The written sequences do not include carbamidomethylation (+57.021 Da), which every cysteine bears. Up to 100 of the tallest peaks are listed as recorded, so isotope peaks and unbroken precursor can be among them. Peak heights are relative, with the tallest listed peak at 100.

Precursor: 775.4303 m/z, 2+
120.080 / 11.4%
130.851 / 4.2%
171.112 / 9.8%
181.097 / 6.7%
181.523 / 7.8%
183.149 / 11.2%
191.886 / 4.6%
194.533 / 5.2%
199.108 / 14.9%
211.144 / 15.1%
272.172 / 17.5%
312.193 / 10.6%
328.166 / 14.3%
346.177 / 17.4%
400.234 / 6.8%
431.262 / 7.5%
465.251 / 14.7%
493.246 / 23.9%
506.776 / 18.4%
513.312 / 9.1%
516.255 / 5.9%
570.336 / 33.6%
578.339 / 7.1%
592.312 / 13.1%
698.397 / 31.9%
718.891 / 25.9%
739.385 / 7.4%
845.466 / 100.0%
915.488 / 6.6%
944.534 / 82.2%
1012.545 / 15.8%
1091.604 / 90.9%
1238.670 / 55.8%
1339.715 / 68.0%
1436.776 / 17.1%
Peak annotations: y2 +PR (272.172) | y3 +Q (400.234) | y4 +L (513.312) | y5 +G (570.336) | y6 +Q (698.397) | y7 +F (845.466) | y8 +V (944.534) | y9 +F (1091.604) | y10 +F (1238.670) | y11 +T (1339.715) | y12 +P (1436.776) | y12^2 (718.891) | b2 +IP (211.144) | b3 +T (312.193) | a2 (183.149) | GL internal (171.112) | PT-H2O internal (181.097) | PT internal (199.108) | PTF-H2O internal (328.166) | PTF internal (346.177) | PTFF internal (493.246) | PTFFV internal (592.312) | PTFFVF internal (739.385) | F immonium (120.080)
Candidates:
#1 IPTFFVFQGLQPR 0.99
Modified residues: none | Elemental formula: C76H112N18O17 | Monoisotopic mass: 1548.8453 Da | Precursor mass error: +0.5 ppm | Intensity explained: 88% | Cleavages seen: 11 of 12 | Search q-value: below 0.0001 | From protein: Exonuclease 1 (TGME49_212250, S8G5D9) | Organism: Toxoplasma gondii | Measured neutral mass: 1548.846 Da

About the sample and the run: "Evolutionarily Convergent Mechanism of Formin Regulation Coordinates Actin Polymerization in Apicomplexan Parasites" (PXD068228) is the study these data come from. Species sampled: Toxoplasma gondii ME49. Conditions of this sample: strain: ME49; extract: in-gel tryptic digest. Cleaved with trypsin. Source instrument: Orbitrap Eclipse.